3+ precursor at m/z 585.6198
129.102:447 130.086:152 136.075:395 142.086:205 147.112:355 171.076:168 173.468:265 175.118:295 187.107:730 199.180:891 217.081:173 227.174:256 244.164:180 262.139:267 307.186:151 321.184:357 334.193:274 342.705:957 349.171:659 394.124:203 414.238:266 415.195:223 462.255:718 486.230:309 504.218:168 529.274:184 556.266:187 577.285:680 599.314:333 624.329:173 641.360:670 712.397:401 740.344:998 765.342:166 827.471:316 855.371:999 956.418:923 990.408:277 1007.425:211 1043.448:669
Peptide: LIK[Carboxymethyl]NNASTDYDLSDK [fair, 70%]
Observed mass: 1753.838 Da
What each peak is:
129.102 447 y1-H2O
130.086 152 y1-NH3
136.075 395 imm Y
142.086 205 unknown
147.112 355 y1
171.076 168 unknown
173.468 265 unknown
175.118 295 unknown
187.107 730 unknown
199.180 891 a2
217.081 173 int(TD)
227.174 256 b2
244.164 180 unknown
262.139 267 y2
307.186 151 unknown
321.184 357 b5++
334.193 274 unknown
342.705 957 unknown
349.171 659 y3
394.124 203 int(DYD)
414.238 266 unknown
415.195 223 int(K[Carboxymethyl]NN)
462.255 718 y4
486.230 309 int(K[Carboxymethyl]NNA)
504.218 168 unknown
529.274 184 unknown
556.266 187 unknown
577.285 680 y5
599.314 333 unknown
624.329 173 b5-NH3
641.360 670 b5
712.397 401 b6
740.344 998 y6
765.342 166 unknown
827.471 316 unknown
855.371 999 y7
956.418 923 y8
990.408 277 unknown
1007.425 211 unknown
1043.448 669 y9

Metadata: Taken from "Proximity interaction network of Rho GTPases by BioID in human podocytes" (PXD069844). The sample analysed here came from Homo sapiens. The enzyme used for digestion was trypsin. The peptides were measured on Orbitrap Fusion.